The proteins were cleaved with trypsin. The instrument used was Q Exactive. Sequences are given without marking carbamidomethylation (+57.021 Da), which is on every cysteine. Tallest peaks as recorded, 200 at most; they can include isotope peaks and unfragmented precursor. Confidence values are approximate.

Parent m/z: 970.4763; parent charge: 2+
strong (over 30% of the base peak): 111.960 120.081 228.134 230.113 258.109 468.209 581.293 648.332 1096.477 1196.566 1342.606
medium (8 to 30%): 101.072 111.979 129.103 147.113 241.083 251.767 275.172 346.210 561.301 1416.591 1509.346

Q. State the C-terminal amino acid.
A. Lysine [K].

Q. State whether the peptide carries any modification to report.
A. The answer is no.

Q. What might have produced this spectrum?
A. {"QELNLFVGEFDSSQAQK": 0.99}

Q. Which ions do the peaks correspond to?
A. y1 +K 147.113, y2 +Q 275.172, y3 +A 346.210, y5 +SQ 561.301, y6 +S 648.332, b2 +QE 258.109, y1-H2O 129.103, b2-NH3 241.083, b4-NH3 468.209, b5-NH3 581.293, a1 101.072, a2 230.113, internal LN 228.134, immonium F 120.081

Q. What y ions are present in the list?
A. y1, y2, y3, y5 and y6.

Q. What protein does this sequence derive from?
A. Uncharacterized protein (TPE_0441, S5ZK42, Treponema pedis), residues 128 to 144.

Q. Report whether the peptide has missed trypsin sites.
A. There are none.

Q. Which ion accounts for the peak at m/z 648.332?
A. m/z: 648.332 | Ion: y6 | Description: the last 6 residues (SSQAQK), charge 1+